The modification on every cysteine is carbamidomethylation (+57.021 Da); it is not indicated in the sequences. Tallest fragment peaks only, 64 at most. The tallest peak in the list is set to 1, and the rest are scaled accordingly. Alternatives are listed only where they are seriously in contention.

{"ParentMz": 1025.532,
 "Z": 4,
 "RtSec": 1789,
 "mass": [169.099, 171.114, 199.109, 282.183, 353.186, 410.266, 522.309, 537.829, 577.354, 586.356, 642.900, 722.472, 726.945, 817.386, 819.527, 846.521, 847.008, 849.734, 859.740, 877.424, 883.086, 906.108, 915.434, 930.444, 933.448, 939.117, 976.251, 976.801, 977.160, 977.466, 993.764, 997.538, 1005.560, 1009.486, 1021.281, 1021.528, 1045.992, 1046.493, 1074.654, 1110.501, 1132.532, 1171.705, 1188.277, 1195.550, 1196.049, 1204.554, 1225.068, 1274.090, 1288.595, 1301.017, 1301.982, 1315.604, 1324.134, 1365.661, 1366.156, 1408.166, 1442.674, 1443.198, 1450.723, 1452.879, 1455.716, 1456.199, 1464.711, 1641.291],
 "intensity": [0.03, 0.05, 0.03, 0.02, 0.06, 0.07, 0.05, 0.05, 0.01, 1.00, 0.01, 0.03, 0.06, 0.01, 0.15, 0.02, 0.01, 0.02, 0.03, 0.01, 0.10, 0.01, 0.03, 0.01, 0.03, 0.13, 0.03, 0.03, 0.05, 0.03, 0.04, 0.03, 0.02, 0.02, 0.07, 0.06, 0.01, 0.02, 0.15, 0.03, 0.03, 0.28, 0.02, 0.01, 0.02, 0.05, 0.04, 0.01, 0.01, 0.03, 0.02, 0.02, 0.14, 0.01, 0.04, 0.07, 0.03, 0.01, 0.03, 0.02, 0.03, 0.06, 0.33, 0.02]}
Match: TPPLEEQAEDKKENTENHSETPAAPALPPSAPPKPRPK
Certainty: 0.90
PTMs: none
Molecular formula: C178H284N50O61
Intensity explained: 83%
Cleavages seen: 13 of 37
Species: Homo sapiens
Precursor neutral mass: 4098.099 Da
Fragment ions: 169.099 is int. PA, 171.114 is a2, 199.109 is b2, 282.183 is int. PAL, 353.186 is int. PPSA, 410.266 is y7 2+, 537.829 is y10 2+, 577.354 is y11-H2O 2+, 586.356 is y11 2+, 642.900 is y12 2+, 722.472 is y6, 726.945 is y14 2+, 819.527 is y7, 883.086 is b24 3+, 915.434 is b25 3+, 939.117 is b26 3+, 976.801 is b27 3+, 977.466 is b17 2+, 1021.281 is p-NH3 4+, 1021.528 is p-NH3 4+ isotope, 1045.992 is b18 2+, 1046.493 is b18 2+ isotope, 1074.654 is y10, 1110.501 is b10, 1171.705 is y11, 1195.550 is b21-H2O 2+, 1196.049 is b21-NH3 2+, 1204.554 is b21 2+, 1288.595 is b23 2+, 1301.017 is y36 3+, 1315.604 is b24-NH3 2+, 1324.134 is b24 2+, 1408.166 is b26 2+, 1452.879 is y14, 1455.716 is b27-H2O 2+, 1456.199 is b27-NH3 2+, 1464.711 is b27 2+

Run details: Taxonomy: Homo sapiens. The enzyme used for digestion was trypsin. Fragmentation by HCD.